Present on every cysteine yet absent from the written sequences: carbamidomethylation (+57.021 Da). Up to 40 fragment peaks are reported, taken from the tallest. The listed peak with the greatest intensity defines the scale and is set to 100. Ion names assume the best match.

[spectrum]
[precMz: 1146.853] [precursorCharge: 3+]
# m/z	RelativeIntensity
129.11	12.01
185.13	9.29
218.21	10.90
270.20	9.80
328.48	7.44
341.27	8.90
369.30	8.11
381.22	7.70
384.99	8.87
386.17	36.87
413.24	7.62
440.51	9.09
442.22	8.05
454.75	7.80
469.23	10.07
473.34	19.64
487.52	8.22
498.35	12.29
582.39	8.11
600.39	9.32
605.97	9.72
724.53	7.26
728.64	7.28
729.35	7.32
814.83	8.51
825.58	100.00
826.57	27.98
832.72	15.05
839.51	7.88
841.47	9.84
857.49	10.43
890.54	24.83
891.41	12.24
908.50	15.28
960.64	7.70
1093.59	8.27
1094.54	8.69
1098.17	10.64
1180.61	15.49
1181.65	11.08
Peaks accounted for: none
Potential peptides: no peptide assigned
Measured neutral mass: 3437.537 Da

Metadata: The biological source of the sample is Homo sapiens. Sample conditions: material: fresh frozen brain tissue; clinical group: glioblastoma multiforme. The peptides were measured on Orbitrap Fusion Lumos. Fragment m/z values are accurate only to about 0.5.